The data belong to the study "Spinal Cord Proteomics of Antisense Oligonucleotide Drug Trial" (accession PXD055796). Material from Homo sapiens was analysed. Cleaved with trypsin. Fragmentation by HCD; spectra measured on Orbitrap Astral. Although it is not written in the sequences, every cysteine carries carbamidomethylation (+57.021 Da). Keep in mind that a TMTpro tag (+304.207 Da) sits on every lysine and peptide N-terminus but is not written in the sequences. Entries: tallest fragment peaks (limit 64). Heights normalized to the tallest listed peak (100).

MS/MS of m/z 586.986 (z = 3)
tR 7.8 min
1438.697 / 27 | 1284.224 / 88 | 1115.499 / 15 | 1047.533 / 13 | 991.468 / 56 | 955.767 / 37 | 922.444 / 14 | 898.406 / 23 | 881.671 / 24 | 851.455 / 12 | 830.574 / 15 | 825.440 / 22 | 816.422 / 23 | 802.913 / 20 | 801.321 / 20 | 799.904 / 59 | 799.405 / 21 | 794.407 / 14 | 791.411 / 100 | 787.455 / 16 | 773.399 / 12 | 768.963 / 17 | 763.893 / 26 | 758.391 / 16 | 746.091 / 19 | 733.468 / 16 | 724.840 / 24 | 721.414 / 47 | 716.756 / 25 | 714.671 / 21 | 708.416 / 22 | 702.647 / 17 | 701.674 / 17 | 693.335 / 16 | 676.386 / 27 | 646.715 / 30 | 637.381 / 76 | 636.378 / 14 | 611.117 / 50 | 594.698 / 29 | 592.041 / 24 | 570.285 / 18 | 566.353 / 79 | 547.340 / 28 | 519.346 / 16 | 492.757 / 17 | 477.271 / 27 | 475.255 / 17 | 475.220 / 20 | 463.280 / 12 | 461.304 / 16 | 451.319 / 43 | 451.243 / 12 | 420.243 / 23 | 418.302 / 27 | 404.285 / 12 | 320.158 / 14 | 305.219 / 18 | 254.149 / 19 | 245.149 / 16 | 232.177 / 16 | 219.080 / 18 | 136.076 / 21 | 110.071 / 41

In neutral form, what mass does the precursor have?
Neutral mass: 1757.936 Da; formula: (m/z − 1.00728) × 3.

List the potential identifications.
LEEDMSLADK (0.99)

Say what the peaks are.
418.302,b1+
451.319,y1+
519.346,a2+
547.340,b2+
566.353,y2+
637.381,y3+
676.386,b3+
773.399,b4-H2O+
791.411,b4+
922.444,b5+
991.468,b6-H2O+

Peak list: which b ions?
b1, b2, b3, b4 and b5.

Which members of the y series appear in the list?
y1, y2 and y3.

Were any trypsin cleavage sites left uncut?
Missed sites: 0.